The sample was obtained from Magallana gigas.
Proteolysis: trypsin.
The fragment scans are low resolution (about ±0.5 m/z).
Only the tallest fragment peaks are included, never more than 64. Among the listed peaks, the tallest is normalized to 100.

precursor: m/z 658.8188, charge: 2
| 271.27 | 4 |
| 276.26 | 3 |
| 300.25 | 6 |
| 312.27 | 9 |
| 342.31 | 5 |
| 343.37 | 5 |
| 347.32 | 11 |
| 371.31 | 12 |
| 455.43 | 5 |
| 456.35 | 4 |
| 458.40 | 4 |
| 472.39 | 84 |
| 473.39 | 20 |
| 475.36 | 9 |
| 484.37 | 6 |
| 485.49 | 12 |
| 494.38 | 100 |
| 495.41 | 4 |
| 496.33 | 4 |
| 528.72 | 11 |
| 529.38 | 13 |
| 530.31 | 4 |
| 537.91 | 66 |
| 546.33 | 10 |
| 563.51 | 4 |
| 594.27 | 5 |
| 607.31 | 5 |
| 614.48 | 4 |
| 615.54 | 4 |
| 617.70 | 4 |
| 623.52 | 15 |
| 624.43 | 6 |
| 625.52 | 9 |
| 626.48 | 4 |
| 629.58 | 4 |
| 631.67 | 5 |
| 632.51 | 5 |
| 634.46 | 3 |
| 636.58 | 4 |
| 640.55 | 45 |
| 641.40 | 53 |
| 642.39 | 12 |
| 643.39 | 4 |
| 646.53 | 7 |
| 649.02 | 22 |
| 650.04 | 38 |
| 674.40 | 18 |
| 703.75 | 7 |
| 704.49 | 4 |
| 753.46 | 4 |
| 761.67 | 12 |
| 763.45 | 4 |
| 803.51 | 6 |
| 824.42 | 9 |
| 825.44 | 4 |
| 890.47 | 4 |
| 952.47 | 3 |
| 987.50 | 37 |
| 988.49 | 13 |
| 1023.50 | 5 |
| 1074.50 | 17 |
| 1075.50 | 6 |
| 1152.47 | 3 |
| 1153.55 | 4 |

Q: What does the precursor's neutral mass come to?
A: Computed: 1315.623 Da. Method: (m/z − 1.00728) × 2.

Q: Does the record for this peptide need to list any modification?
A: Modifications to report: none.

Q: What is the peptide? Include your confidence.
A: ELSPSEQAQAEK
Match probability: 99%
Other possibilities: none

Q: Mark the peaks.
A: 494.38 -> y9++, 537.91 -> y10++, 650.04 -> p-H2O++, 987.50 -> y9, 674.40 -> y6, 1074.50 -> y10, 988.49 -> y9 13C, 485.49 -> y9-H2O++, 347.32 -> y3, 546.33 -> y5, 824.42 -> b8-H2O, 312.27 -> b3-H2O, 475.36 -> y4, 803.51 -> y7, 1075.50 -> y10 13C, 1023.50 -> b10-H2O, 1153.55 -> b11-NH3, 890.47 -> y8, 753.46 -> b7-H2O, 1152.47 -> b11-H2O, 276.26 -> y2, 952.47 -> b9-H2O

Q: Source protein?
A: Mitochondrial import receptor subunit TOM70 (CGI_10009693, K1R9P5), residues 84 to 95; number of other genes with the same peptide: 1.

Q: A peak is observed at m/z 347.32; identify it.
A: m/z 347.32 represents y3, namely the last 3 residues (AEK), charge 1+.

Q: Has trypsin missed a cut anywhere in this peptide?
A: There are none.